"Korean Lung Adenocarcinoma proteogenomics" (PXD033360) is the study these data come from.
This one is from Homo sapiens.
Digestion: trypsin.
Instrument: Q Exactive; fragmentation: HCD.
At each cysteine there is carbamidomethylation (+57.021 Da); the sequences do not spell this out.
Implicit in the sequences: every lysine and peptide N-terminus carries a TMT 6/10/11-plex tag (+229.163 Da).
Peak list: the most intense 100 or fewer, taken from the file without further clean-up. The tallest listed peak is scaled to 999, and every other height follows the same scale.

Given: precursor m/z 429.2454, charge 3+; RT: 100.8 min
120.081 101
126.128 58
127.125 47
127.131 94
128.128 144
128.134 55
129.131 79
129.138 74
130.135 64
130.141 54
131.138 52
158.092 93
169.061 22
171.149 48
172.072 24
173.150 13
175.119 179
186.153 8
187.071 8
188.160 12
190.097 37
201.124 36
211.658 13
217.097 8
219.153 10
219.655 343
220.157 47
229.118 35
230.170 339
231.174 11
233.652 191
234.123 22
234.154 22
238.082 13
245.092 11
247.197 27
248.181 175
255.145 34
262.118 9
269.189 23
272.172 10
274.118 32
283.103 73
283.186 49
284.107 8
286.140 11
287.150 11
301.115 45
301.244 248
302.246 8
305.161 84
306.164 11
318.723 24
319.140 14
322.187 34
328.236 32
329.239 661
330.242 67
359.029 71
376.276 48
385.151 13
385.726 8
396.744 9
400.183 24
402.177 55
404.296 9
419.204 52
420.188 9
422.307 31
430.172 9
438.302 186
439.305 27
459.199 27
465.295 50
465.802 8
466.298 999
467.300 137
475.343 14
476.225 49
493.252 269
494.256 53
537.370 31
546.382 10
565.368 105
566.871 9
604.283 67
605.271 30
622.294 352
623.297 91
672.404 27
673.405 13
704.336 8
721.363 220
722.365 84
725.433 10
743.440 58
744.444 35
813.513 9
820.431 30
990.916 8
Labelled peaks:
mz,ion
175.119,y1
322.187,y2
493.252,y4
622.294,y5
721.363,y6
820.431,y7
329.239,b1
466.298,b2
233.652,b2²⁺
565.368,b3
283.186,b3²⁺
158.092,y1-NH3
305.161,y2-NH3
419.204,y3-NH3
476.225,y4-NH3
604.283,y5-H2O
605.271,y5-NH3
704.336,y6-NH3
301.244,a1
438.302,a2
537.370,a3
169.061,EG-H2O internal
172.072,GN internal
187.071,EG internal
201.124,VE-CO internal
229.118,VE internal
234.123,NF-CO internal
262.118,NF internal
283.103,EGN-H2O internal
286.140,VEG internal
301.115,EGN internal
319.140,GNF internal
400.183,VEGN internal
120.081,imm(F)
230.170,intact tag
126.128,reporter
127.125,reporter
127.131,reporter
128.128,reporter
128.134,reporter
129.131,reporter
129.138,reporter
130.135,reporter
130.141,reporter
131.138,reporter
231.174,intact tag M+1
234.154,b2²⁺ M+1
284.107,EGN-H2O internal M+1
302.246,a1 M+1
306.164,y2-NH3 M+1
330.242,b1 M+1
439.305,a2 M+1
467.300,b2 M+1
494.256,y4 M+1
623.297,y5 M+1
722.365,y6 M+1
Shortlist:
#1 VHVVEGNFR (confidence 99%)
PTMs: only the fixed ones; Elemental formula: C55[13C]4H93N16[15N]O15; Error: +0.2 ppm; Matched intensity: 80%; Bonds covered: 7 of 8; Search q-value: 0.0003; From protein: Laminin subunit alpha-3 (LAMA3, Q16787); Position in protein: 1585-1593; Taxon: Homo sapiens; Stretches of unproven order: G6-N7